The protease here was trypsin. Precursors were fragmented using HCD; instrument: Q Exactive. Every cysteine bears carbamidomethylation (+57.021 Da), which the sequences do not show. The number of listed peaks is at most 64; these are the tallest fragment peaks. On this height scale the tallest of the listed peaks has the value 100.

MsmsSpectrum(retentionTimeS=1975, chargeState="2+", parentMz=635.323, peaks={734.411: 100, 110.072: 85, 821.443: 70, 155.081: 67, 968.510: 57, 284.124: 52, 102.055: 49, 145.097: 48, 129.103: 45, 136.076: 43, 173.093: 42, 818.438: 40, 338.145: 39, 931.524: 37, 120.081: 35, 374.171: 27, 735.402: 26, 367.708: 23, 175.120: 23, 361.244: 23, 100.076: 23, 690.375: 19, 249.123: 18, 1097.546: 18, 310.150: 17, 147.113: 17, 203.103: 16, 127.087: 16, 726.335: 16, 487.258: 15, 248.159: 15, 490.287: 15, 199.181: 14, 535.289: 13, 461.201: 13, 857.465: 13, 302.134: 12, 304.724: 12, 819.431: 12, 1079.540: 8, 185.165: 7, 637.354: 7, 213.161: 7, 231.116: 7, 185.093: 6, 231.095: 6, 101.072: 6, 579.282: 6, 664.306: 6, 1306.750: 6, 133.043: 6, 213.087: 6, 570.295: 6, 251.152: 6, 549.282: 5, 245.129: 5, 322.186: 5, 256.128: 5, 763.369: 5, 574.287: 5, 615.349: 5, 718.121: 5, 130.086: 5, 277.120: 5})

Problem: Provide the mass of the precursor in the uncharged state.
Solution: Mass (neutral) 1268.631 Da, computed as (m/z − 1.00728) × 2.

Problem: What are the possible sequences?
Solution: ATEFSPFELTK
ID confidence: 0.99
Runners-up: none

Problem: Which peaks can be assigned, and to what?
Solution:
* 102.055 = E immonium
* 120.081 = F immonium
* 129.103 = y1-H2O
* 130.086 = y1-NH3
* 145.097 = a2
* 147.113 = y1
* 155.081 = b2-H2O
* 173.093 = b2
* 185.093 = internal SP
* 245.129 = internal PF
* 248.159 = y2
* 249.123 = internal EF-CO
* 277.120 = internal EF
* 284.124 = b3-H2O
* 302.134 = b3
* 361.244 = y3
* 367.708 = y6^2
* 374.171 = internal PFE
* 461.201 = internal EFSP
* 487.258 = internal PFEL
* 490.287 = y4
* 549.282 = y9^2
* 637.354 = y5
* 734.411 = y6
* 821.443 = y7
* 968.510 = y8
* 1079.540 = y9-H2O
* 1097.546 = y9

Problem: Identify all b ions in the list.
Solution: b2 and b3.

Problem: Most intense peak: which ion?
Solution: Assignment for m/z 734.411: y6, i.e. the last 6 residues (PFELTK), charge 1+.

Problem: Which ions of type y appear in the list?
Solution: y1, y2, y3, y4, y5, y6, y7, y8 and y9.

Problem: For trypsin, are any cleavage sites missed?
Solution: Missed cleavages: none.